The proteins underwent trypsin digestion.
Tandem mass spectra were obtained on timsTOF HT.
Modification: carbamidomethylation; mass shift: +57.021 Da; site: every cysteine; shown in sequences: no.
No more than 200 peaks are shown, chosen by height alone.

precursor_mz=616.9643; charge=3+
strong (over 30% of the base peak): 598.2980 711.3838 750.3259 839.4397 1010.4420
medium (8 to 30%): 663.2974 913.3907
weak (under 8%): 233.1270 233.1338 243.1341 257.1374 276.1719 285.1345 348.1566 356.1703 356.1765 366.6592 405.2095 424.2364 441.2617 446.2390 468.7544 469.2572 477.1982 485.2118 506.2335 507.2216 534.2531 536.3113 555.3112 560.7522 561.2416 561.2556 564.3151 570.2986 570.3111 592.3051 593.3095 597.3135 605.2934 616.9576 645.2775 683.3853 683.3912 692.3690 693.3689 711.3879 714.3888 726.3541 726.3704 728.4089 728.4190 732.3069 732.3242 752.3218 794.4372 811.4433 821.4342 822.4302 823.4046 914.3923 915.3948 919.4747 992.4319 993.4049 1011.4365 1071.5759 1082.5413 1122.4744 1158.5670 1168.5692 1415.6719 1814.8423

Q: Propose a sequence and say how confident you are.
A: FHAIELQPYSEEETR
Confidence: 99%
Also possible: none

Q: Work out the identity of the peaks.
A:
  405.21 y3
  534.25 y4
  663.30 y5
  750.33 y6
  913.39 y7
  1010.44 y8
  285.13 b2
  356.17 b3
  469.26 b4
  598.30 b5
  711.38 b6
  839.44 b7
  468.75 b8^2
  366.66 y6-H2O^2
  992.43 y8-H2O
  560.75 y9-H2O^2
  561.24 y9-NH3^2
  821.43 b7-H2O
  919.47 b8-NH3
  1082.54 b9-NH3
  1168.57 b10-H2O
  257.14 a2
  441.26 a4
  683.39 a6
  811.44 a7
  243.13 int IE
  348.16 int PYS
  477.20 int PYSE
  561.26 y9-H2O^2+i
  914.39 y7+i
  915.39 y7+2i
  1011.44 y8+i